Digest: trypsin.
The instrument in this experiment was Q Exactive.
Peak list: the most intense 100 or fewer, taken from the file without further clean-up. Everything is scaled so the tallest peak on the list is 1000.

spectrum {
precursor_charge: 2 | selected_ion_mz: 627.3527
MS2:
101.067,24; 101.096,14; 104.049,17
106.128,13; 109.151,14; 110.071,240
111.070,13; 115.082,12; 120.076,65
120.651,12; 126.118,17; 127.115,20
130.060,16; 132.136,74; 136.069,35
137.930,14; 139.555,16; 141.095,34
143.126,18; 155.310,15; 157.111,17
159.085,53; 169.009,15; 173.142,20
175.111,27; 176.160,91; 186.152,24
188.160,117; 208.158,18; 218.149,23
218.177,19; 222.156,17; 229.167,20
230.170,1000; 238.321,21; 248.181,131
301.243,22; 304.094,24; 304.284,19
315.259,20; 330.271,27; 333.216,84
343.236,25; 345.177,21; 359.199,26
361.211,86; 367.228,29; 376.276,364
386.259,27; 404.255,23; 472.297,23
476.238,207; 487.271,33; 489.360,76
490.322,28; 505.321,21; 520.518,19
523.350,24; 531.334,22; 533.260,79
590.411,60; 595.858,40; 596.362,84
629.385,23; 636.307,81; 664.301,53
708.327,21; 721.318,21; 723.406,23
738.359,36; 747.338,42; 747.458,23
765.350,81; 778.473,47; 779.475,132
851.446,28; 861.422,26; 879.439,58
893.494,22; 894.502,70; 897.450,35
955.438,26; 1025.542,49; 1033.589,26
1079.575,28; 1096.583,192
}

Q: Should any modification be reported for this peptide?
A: Yes: a TMT 6/10/11-plex tag on the N-terminus and a TMT 6/10/11-plex tag on K7.

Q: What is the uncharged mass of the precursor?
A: 1252.691 Da = 2 × (m/z − 1.00728).

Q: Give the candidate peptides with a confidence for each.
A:
- [TMT6plex]-MDGMTIK[TMT6plex], 95%

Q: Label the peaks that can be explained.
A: reporter at 126.12 | tag ion at 230.17 | int DGM at 304.09 | a1+ at 333.22 | b1+ at 361.21 | y1+ at 376.28 | b2+ at 476.24 | y2+ at 489.36 | b3+ at 533.26 | y3+ at 590.41 | a4+ at 636.31 | b4+ at 664.30 | b5-H2O+ at 747.34 | b5+ at 765.35 | y5+ at 778.47 | y6+ at 893.49

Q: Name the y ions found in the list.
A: y1, y2, y3, y5 and y6.